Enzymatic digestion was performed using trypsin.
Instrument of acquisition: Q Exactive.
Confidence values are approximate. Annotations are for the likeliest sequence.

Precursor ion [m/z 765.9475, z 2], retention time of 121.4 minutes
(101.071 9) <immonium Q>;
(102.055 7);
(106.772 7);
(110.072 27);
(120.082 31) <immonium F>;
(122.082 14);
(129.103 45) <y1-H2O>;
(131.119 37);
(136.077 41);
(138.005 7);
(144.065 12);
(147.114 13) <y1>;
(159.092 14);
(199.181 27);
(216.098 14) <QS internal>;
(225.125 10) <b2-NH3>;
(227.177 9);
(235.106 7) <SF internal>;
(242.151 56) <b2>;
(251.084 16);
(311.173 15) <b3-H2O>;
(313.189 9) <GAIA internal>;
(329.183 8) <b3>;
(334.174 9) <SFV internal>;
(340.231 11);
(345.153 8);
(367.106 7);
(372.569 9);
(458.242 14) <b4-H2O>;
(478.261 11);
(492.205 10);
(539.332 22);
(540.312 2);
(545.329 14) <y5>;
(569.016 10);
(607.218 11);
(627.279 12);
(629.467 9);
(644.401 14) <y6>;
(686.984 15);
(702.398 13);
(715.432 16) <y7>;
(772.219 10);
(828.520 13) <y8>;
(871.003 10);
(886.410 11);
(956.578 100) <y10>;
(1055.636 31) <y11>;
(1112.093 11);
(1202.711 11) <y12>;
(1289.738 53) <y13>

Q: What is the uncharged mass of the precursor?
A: 1529.880 Da, where the mass equals 2 times (m/z − 1.00728).

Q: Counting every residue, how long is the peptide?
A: Number of residues: 15.

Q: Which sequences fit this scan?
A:
* LQSFVGAIAVADLVK [0.99]

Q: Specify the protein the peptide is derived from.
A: CCT-beta (GSPATT00001971001, A0D7B2), residues 26 to 40; number of other genes with the same peptide: 3.

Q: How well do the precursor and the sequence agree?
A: Since the calculated m/z is 765.9481, the error works out to -0.8 ppm.